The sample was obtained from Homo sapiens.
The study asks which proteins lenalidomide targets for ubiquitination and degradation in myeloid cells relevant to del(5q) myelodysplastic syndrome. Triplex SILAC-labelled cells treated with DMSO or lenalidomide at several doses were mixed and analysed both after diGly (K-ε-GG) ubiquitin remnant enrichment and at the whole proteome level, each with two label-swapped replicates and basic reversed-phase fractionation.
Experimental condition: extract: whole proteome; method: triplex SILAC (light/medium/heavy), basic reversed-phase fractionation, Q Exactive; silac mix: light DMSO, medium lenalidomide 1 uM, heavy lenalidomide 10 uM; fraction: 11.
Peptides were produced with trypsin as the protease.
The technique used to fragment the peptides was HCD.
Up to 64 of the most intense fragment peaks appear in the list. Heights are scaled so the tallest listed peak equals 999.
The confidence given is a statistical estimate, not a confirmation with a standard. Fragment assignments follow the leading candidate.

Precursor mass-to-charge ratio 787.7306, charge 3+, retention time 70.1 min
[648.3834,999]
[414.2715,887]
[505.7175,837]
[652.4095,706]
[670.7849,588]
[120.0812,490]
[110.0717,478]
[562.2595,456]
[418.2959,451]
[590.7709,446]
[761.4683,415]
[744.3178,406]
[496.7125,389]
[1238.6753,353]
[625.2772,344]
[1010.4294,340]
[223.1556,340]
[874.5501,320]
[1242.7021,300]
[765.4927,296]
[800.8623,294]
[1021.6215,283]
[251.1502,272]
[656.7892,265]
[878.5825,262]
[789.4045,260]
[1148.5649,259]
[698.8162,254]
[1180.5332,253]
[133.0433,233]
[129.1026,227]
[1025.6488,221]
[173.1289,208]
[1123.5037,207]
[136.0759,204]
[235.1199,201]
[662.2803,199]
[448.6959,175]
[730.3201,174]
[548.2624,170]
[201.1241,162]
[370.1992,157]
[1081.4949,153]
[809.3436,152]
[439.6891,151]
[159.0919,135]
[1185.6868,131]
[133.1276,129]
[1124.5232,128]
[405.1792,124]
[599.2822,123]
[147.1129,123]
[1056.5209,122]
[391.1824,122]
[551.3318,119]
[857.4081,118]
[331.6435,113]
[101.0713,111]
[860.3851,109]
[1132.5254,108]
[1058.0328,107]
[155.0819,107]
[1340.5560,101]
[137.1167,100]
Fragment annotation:
ion	m/z
immonium H	110.0717
immonium F	120.0812
y1-H2O	129.1026
immonium C(cam)	133.0433
y1	147.1129
internal PG	155.0819
a2	223.1556
internal PH	235.1199
b2	251.1502
b5++	331.6435
b3-H2O	370.1992
b6++	405.1792
y4	414.2715
b7-H2O++	439.6891
b7++	448.6959
b8-H2O++	496.7125
b8++	505.7175
y5	551.3318
b9++	562.2595
b10++	590.7709
y6	648.3834
b5	662.2803
b11++	670.7849
b12++	744.3178
y7	761.4683
b13++	800.8623
b14++	857.4081
y8	874.5501
b8	1010.4294
y9	1021.6215
b9	1123.5037
b10	1180.5332
y11	1238.6753
b11	1340.5560
Peptide: HIHNC(cam)FSNLGC(cam)FLLPHPGLK
Reliability: almost certain, 99%
Modifications: carbamidomethylation on C5 and carbamidomethylation on C11
Molecular formula: C107H161N31O26S2
Monoisotopic mass: 2360.1670 Da
Mass error: +1.2 ppm
Bond coverage: 14 of 19
Protein match: Atlastin-2 (ATL2, Q8NHH9)
Location: 283-302
Order not shown by the fragments: H1-I2, H3-C5, P17-L19